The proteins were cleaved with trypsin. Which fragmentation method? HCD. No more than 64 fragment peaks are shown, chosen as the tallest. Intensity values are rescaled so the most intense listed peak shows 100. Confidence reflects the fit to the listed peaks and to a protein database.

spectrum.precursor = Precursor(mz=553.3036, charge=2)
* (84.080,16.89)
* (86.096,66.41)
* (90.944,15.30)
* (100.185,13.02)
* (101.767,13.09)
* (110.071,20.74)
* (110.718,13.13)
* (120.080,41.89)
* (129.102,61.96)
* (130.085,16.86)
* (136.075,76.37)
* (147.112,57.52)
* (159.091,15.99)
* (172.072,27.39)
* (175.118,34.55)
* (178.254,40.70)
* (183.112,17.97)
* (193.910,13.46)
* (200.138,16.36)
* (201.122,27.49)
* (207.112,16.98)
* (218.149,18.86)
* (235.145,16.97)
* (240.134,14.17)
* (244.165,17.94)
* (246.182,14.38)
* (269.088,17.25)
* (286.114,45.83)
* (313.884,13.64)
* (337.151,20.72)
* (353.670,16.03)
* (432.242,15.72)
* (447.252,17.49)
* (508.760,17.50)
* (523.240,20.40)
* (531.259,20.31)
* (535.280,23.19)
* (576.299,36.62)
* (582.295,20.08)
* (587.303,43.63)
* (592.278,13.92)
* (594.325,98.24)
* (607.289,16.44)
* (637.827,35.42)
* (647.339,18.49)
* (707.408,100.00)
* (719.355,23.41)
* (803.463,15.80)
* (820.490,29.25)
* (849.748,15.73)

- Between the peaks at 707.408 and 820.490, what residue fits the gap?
  The match is leucine or isoleucine (L/I): gap 113.082, residue mass 113.084.

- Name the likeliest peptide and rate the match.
  #1 GNNLLFQTAK - 99%

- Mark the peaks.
  707.408 -> y6, 594.325 -> y5, 86.096 -> imm(L/I), 129.102 -> y1-18, 147.112 -> y1, 286.114 -> b3, 120.080 -> imm(F), 820.490 -> y7, 201.122 -> y2-17, 172.072 -> b2, 218.149 -> y2, 447.252 -> y4, 269.088 -> b3-17, 84.080 -> imm(K-17), 130.085 -> y1-17, 200.138 -> y2-18, 803.463 -> y7-17